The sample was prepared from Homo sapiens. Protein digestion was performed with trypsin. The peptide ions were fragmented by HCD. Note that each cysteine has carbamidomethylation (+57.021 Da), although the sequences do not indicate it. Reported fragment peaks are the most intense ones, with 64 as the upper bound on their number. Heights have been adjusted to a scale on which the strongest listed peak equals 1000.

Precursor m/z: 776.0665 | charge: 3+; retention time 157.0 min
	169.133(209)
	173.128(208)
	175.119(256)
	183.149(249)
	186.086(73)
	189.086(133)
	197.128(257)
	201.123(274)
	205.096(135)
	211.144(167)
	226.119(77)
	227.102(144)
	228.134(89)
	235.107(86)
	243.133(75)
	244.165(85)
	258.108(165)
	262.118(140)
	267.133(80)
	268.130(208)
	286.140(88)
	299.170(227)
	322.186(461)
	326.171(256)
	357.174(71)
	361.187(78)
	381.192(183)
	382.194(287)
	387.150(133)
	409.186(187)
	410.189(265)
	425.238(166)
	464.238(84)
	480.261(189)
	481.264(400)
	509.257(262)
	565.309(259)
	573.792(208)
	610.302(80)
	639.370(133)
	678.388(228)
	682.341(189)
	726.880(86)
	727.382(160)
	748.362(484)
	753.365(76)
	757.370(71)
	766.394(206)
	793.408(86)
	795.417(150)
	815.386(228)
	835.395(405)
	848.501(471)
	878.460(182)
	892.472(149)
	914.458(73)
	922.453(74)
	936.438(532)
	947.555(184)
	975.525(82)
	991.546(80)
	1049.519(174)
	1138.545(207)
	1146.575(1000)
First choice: STPVPEVVQ(+0.98)ELPLTSPVDDFR
Match confidence: 0.75
Not ruled out: STPVPEVVQELPLTSPVDDFR selected as M+1 0.15
A deamidated peptide is hard to tell from a heavier isotope of the unmodified one.
From protein: Occludin (OCLN, Q16625) | Location: 344-364 | Species: Homo sapiens | Measured neutral mass: 2325.178 Da
What each peak is for the leading candidate: 175.12 [y(1)+] | 189.09 [b(2)+] | 268.13 [b(3)-H2O+] | 286.14 [b(3)+] | 322.19 [y(2)+] | 326.17 [int. VPE] | 425.24 [int. VPEV] | 573.79 [y(10)++] | 748.36 [y(6)+] | 835.40 [y(7)+] | 914.46 [y(16)-NH3++] | 936.44 [y(8)+] | 1049.52 [y(9)+] | 1146.58 [y(10)+]